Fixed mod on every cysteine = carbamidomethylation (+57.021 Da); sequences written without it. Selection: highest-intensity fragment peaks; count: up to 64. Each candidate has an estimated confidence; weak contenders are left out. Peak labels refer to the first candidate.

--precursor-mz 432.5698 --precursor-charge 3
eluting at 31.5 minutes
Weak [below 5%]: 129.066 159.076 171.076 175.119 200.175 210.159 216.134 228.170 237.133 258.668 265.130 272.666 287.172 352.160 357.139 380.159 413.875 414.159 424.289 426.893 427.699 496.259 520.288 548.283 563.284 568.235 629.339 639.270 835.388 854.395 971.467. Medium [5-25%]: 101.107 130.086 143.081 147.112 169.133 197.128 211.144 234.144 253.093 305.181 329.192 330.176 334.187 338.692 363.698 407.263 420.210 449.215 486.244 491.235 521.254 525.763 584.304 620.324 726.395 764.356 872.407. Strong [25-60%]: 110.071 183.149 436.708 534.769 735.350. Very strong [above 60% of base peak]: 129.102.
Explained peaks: 147.112 [y(1) +K]; 234.144 [y(2) +S]; 305.181 [y(3) +A]; 420.210 [y(4) +D]; 521.254 [y(5) +T]; 620.324 [y(6) +V]; 735.350 [y(7) +D]; 872.407 [y(8) +H]; 436.708 [y(8)^2+]; 486.244 [y(9)^2+ +V]; 534.769 [y(10)^2+ +P]; 584.304 [y(11)^2+ +V]; 228.170 [b(2) +KV]; 424.289 [b(4) +PV]; 338.692 [b(6)^2+ +HD]; 496.259 [b(9)^2+ +VTD]; 129.102 [y(1)-18]; 130.086 [y(1)-17]; 216.134 [y(2)-18]; 287.172 [y(3)-18]; 854.395 [y(8)-18]; 427.699 [y(8)-18^2+]; 525.763 [y(10)-18^2+]; 210.159 [b(2)-18]; 211.144 [b(2)-17]; 407.263 [b(4)-17]; 272.666 [b(5)-17^2+]; 330.176 [b(6)-17^2+]; 101.107 [a(1)]; 200.175 [a(2)]; 426.893 [precursor-17^3+]; 159.076 [int. AS]; 169.133 [int. VP-28]; 197.128 [int. VP]; 237.133 [int. VH]; 253.093 [int. HD]; 334.187 [int. PVH]; 352.160 [int. VHD]; 449.215 [int. PVHD]; 548.283 [int. PVHDV]; 110.071 [H immonium]
Likeliest peptide: KVPVHDVTDASK (0.99)
Modified residues: none; Precursor mass error: -0.4 ppm; Protein match: Filamin-A (FLNA, P21333); Residues: 1439-1450; Observed mass: 1294.688 Da

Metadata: Sample origin: Homo sapiens. MS2 fragmentation method: HCD.